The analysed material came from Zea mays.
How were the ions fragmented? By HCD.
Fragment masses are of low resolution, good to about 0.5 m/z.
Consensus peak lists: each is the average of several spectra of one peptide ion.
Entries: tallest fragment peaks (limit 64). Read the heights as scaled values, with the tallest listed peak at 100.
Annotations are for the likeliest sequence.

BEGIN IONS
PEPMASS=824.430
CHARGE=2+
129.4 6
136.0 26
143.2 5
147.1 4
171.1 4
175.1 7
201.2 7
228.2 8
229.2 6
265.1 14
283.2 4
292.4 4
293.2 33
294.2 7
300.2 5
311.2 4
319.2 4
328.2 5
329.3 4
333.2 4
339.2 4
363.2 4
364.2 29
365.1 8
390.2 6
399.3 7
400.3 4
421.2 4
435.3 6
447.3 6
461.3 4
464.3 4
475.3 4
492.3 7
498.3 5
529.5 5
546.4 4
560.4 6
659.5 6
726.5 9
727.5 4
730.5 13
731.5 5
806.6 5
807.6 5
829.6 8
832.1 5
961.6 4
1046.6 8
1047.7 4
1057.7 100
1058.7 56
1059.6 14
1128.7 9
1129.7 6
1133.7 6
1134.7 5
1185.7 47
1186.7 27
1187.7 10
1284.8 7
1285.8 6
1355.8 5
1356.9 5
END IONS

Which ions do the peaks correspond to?
175.1 -> y1; 333.2 -> y3; 461.3 -> y4; 560.4 -> y5; 659.5 -> y6; 730.5 -> y7; 829.6 -> y8; 1057.7 -> y10; 529.5 -> y10++; 1128.7 -> y11; 1185.7 -> y12; 1284.8 -> y13; 1355.8 -> y14; 293.2 -> b2; 364.2 -> b3; 1187.7 -> b12; 228.2 -> y2-H2O; 265.1 -> a2; 435.3 -> a4; 492.3 -> a5; 961.6 -> a10; 365.1 -> b3 isotope; 731.5 -> y7 isotope; 1058.7 -> y10 isotope; 1129.7 -> y11 isotope; 1186.7 -> y12 isotope; 1285.8 -> y13 isotope; 1356.9 -> y14 isotope

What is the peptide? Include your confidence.
YEAVGAPMVAVVQSAR, probability 99%

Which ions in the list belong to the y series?
y1, y3, y4, y5, y6, y7, y8, y10, y11, y12, y13 and y14.

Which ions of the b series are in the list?
b2, b3 and b12.

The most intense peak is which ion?
m/z 1057.7: y10, the last 10 residues (PMVAVVQSAR), charge 1+.

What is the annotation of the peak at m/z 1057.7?
m/z 1057.7 = y10; the last 10 residues (PMVAVVQSAR), charge 1+.